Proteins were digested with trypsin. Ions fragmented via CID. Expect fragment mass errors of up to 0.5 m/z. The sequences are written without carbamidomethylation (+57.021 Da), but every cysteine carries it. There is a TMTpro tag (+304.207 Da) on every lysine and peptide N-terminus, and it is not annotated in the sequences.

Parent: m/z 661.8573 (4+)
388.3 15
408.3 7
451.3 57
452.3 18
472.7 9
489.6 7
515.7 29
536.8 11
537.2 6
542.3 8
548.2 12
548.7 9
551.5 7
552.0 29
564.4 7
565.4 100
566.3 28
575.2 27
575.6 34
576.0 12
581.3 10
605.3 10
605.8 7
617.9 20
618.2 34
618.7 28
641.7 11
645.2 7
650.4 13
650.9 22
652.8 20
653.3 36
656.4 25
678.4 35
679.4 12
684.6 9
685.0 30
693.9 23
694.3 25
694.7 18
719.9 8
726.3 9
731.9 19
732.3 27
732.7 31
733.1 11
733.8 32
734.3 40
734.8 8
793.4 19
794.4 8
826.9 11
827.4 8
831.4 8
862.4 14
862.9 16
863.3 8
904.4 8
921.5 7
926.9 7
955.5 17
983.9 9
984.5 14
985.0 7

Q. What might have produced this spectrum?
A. FLIHEQQEHWAQDLNK (very strong)

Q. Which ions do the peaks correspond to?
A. 408.3: b4 2+, 451.3: y1, 472.7: b5 2+, 536.8: b6 2+, 565.4: y2 or b2, 575.6: b11 3+, 618.2: b12 3+, 650.4: a3, 678.4: y3 or b3, 694.3: y14 3+ or b14 3+, 734.3: b9 2+, 793.4: y4, 794.4: y4 13C, 826.9: b10 2+, 862.4: b11 2+, 921.5: y5, 983.9: y13 2+ or b13 2+

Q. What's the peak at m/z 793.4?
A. At m/z 793.4: y4, corresponding to the last 4 residues (DLNK), charge 1+.

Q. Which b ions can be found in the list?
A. b4, b5, b6, b9, b10, b11 and b12.

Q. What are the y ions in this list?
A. y1, y4 and y5.